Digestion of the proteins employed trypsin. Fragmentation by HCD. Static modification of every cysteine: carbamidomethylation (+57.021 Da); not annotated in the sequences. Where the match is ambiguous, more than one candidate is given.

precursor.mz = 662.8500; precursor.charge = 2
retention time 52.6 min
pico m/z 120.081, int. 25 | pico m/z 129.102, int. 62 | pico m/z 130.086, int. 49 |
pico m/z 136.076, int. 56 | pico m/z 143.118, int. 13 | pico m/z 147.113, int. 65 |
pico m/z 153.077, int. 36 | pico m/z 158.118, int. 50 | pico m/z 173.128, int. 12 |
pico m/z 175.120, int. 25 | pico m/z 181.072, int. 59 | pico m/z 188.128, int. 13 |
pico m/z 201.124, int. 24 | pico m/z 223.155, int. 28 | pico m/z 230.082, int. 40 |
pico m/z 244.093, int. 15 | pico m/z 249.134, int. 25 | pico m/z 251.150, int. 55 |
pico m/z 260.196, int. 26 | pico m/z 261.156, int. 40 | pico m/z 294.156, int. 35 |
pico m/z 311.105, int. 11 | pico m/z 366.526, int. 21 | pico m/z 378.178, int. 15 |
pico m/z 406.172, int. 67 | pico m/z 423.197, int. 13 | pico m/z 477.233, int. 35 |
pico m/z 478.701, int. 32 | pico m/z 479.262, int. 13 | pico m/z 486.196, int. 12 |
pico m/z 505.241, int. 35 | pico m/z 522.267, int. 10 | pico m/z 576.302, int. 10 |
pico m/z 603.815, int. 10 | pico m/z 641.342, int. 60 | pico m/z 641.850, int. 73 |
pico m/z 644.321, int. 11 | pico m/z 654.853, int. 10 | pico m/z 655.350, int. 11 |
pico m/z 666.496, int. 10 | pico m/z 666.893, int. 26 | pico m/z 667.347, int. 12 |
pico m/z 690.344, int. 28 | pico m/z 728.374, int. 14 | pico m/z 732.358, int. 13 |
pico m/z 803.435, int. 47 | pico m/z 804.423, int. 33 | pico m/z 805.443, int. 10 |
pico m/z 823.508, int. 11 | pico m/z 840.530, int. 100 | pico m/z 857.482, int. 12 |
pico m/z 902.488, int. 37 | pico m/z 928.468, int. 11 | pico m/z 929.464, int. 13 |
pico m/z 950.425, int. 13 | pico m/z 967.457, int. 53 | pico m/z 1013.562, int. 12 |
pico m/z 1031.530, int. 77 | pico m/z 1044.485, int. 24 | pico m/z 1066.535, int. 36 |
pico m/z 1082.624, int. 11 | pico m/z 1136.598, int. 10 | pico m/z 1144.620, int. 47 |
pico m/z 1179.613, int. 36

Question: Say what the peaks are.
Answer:
- 129.102: y1-H2O
- 130.086: y1-NH3
- 147.113: y1
- 153.077: a1
- 181.072: b1
- 261.156: y2
- 294.156: b2
- 423.197: b3
- 477.233: y4
- 522.267: b4
- 576.302: y5
- 690.344: y6
- 732.358: b6-NH3
- 803.435: y7
- 902.488: y8
- 1031.530: y9
- 1144.620: y10

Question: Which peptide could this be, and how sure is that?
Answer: [Carbamyl]-HLEVLNVSENK - 0.99

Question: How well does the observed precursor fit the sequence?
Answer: theoretical_mz=662.8464; error=+5.4 ppm.

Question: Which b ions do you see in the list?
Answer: b1, b2, b3 and b4.